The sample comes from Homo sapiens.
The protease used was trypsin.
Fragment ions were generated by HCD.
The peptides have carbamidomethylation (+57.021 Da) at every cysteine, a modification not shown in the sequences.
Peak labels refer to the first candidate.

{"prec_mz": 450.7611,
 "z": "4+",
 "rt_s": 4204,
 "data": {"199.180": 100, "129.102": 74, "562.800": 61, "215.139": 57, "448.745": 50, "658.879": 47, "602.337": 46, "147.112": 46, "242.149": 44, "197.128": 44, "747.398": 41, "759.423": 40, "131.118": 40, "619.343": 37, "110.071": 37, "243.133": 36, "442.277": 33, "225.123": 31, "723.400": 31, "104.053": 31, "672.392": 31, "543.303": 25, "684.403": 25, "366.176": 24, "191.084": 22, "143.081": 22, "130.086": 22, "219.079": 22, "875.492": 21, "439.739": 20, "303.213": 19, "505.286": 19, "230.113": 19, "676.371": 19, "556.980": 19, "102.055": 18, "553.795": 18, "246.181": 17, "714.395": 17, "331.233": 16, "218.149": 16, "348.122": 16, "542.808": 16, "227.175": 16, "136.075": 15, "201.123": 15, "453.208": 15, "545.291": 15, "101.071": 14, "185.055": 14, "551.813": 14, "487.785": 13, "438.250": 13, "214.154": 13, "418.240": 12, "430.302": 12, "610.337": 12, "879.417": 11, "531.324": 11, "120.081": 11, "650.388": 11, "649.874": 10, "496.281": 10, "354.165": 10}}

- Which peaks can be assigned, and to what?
  m/z 147.112: y1 +K
m/z 303.213: y2 +R
m/z 418.240: y3 +D
m/z 531.324: y4 +I
m/z 747.398: y6 +SE
m/z 875.492: y7 +K
m/z 438.250: y7++
m/z 487.785: y8++ +V
m/z 551.813: y9++ +Q
m/z 602.337: y10++ +T
m/z 658.879: y11++ +L
m/z 723.400: y12++ +E
m/z 242.149: b2 +IQ
m/z 129.102: y1-H2O
m/z 130.086: y1-NH3
m/z 542.808: y9-H2O++
m/z 543.303: y9-NH3++
m/z 649.874: y11-H2O++
m/z 714.395: y12-H2O++
m/z 225.123: b2-NH3
m/z 214.154: a2
m/z 101.071: Q immonium
m/z 102.055: E immonium

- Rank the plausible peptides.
  IQLELTQVKSEIDRK, 99%

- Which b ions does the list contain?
  b2.

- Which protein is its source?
  Myosin-3 (MYH3, P11055), residues 1562 to 1576.